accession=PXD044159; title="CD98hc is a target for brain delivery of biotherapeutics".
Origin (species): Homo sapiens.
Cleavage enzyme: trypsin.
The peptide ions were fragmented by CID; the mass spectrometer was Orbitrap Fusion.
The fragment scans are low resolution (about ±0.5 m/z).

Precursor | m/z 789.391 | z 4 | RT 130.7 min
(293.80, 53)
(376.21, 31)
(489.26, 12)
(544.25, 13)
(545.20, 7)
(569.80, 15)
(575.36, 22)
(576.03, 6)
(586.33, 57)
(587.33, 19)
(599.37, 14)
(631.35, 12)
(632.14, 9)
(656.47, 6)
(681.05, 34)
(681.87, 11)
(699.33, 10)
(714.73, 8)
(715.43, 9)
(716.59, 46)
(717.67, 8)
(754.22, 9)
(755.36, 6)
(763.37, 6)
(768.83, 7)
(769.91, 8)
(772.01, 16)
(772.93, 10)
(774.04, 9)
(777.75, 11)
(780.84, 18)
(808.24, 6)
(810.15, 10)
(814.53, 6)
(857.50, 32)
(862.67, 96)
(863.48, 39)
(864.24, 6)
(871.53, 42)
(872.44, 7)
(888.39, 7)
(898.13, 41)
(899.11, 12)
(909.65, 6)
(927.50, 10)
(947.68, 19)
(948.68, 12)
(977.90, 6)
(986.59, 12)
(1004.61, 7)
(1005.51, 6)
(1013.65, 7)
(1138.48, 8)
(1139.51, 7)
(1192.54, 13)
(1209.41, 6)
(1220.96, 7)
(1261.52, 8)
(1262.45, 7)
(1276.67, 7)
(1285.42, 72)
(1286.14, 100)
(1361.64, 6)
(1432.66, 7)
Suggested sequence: VVETDPSPYC[Carbamidomethyl]IVAPDTVIHC[Carbamidomethyl]EGEPIK[TMT6plex] (prob. 90%)
Modifications: carbamidomethylation on C10, carbamidomethylation on C20 and a TMT 6/10/11-plex tag on K26
Elemental formula: C136[13C]4H221N32[15N]O45S2
Theoretical neutral mass: 3153.5565 Da
Bonds covered: 12 of 25
Species: Homo sapiens
Precursor neutral mass: 3153.535 Da
Marked peaks: 293.80 y_3++ | 376.21 y_1 | 489.26 y_2 | 544.25 b_5 | 575.36 y_13+++ | 586.33 y_3 | 587.33 y_3 M+1 | 631.35 b_11++ | 656.47 y_9++ | 681.05 b_12++ | 715.43 y_4 | 716.59 b_13++ | 777.75 y_18+++ | 862.67 y_13++ | 871.53 y_21+++ | 898.13 y_14++ | 909.65 y_22+++ | 947.68 y_15++ | 1192.54 b_21++ | 1261.52 b_11 | 1262.45 b_11 M+1 | 1285.42 b_23++